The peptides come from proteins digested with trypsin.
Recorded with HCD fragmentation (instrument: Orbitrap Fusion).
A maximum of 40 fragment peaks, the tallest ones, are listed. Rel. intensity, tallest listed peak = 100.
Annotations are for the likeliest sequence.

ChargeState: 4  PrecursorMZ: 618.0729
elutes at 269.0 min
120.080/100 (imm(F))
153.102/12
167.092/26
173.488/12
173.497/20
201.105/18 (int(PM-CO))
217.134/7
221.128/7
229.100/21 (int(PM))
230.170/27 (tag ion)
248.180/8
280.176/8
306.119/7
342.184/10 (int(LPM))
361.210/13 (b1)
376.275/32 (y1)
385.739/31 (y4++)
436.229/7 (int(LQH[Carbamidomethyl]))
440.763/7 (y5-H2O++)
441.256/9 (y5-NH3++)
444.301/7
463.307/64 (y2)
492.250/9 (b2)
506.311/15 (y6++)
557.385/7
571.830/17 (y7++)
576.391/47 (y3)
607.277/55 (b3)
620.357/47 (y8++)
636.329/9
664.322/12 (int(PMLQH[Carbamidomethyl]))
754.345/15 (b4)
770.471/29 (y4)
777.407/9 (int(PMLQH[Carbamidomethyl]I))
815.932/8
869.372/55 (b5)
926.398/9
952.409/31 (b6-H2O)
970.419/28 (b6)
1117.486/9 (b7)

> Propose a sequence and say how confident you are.
[TMT6plex]-MMDFDTFLPMLQH[Carbamidomethyl]ISK[TMT6plex]
How sure: 90%

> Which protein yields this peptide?
Myosin light chain 3 (CCDC12, A0A8D1Q231), residues 176 to 191 (other genes whose proteins hold it: 3).

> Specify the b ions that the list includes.
b1, b2, b3, b4, b5, b6 and b7.

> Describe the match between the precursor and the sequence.
From the calculated m/z, 618.0741, an error of -1.9 ppm follows.

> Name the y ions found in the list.
y1, y2, y3, y4, y6, y7 and y8.